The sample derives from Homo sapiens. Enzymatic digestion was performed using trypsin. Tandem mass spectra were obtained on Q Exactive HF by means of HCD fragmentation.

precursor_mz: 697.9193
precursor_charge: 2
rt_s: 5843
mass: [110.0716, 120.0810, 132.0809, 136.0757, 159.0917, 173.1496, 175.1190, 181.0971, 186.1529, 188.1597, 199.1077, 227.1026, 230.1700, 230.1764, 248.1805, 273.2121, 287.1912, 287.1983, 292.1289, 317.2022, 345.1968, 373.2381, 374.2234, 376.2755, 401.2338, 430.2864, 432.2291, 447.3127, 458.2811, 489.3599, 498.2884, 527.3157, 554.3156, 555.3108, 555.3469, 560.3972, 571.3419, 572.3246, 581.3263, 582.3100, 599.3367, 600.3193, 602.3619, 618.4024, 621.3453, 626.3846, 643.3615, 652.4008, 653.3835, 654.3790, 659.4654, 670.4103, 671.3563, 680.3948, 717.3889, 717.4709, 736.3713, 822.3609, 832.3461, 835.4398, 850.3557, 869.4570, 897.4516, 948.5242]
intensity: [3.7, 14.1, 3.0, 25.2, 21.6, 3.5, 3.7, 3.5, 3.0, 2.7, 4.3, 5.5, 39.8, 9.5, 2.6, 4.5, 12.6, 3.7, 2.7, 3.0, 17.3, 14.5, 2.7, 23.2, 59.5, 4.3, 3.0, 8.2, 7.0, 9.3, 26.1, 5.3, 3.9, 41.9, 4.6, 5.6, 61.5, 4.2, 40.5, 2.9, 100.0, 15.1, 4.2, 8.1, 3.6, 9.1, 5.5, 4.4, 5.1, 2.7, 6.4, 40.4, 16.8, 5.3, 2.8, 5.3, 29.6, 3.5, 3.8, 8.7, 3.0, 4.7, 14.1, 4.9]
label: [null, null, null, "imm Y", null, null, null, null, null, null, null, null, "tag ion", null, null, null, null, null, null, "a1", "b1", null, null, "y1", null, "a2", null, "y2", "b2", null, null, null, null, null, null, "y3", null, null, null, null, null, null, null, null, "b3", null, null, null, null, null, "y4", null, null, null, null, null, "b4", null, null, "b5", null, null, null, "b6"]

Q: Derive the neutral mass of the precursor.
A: 1393.824 Da, obtained as 2 × (m/z − 1.00728).

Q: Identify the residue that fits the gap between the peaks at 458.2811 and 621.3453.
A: Observed 163.0642, residue mass 163.0633, matched to tyrosine (Y).

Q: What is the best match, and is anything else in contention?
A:
#1 [+229.1629]-DLYDVLAK[+229.1629] [99%]

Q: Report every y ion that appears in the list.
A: y1, y2, y3 and y4.

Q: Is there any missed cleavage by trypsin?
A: There are none.

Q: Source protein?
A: [F-actin]-monooxygenase MICAL1 (MICAL1, Q8TDZ2), residues 481 to 488.